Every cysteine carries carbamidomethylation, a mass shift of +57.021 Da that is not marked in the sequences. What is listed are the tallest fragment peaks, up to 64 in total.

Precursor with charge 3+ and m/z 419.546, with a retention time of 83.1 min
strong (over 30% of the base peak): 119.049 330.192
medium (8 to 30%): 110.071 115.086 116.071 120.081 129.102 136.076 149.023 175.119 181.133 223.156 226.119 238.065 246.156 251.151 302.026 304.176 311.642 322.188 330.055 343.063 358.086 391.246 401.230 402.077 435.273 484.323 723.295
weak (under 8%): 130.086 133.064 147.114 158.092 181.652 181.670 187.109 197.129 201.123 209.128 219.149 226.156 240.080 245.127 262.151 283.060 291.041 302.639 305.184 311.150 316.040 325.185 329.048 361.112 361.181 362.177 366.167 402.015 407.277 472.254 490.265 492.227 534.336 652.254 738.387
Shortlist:
#1 HIAIVACMDAR, 0.99
PTMs: only the fixed ones | Theoretical neutral mass: 1255.6165 Da | Share of listed intensity explained: 22% | Bonds covered: 9 of 10 | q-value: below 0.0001 | Protein's organism: Mycobacterium tuberculosis | Observed mass: 1255.616 Da
Labelled peaks: 175.12 (y1) | 246.16 (y2) | 361.18 (y3) | 492.23 (y4) | 652.25 (y5) | 723.30 (y6) | 251.15 (b2) | 322.19 (b3) | 435.27 (b4) | 534.34 (b5) | 158.09 (y1-NH3) | 304.18 (b3-H2O) | 223.16 (a2) | 407.28 (a4) | 110.07 (imm(H))

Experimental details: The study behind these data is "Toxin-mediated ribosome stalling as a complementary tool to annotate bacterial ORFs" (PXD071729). The sample under study is from Mycobacterium tuberculosis H37Rv. Digestion enzyme: trypsin. The experiment used Orbitrap Eclipse as its mass spectrometer.